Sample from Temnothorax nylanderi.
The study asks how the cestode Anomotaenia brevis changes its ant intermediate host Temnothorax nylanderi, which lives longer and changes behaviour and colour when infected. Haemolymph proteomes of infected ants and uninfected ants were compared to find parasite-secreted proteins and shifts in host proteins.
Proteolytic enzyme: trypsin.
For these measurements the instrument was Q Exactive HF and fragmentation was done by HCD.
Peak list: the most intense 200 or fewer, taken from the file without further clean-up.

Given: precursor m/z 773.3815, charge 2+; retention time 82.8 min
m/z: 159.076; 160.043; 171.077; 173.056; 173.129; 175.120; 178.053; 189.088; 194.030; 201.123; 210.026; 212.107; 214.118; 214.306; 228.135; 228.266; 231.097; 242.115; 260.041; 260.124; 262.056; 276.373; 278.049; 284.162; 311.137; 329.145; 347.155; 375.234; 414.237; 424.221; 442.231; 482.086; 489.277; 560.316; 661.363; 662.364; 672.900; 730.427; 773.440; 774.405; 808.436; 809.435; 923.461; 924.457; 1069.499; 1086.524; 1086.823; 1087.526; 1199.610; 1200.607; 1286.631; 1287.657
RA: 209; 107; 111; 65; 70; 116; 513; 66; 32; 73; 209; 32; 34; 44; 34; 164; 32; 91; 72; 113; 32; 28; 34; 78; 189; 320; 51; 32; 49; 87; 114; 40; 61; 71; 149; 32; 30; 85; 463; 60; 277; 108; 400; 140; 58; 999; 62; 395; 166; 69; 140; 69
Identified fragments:
175.120	y1
375.234	y3
489.277	y4
560.316	y5
661.363	y6
808.436	y7
923.461	y8
1086.524	y9
1199.610	y10
1286.631	y11
159.076	b2
260.124	b3
347.155	b4
1069.499	y9-NH3
242.115	b3-H2O
329.145	b4-H2O
442.231	b5-H2O
171.077	int TS-H2O
173.129	int SI-CO
189.088	int TS
201.123	int SI
662.364	y6 iso1
809.435	y7 iso1
924.457	y8 iso1
1087.526	y9 iso1
1200.607	y10 iso1
Possible peptides:
* SATSIYDFTANSIR: 99%
Modifications: none | Calculated mass: 1544.7471 Da | Matched intensity: 63% | Cleavages seen: 11 of 13 | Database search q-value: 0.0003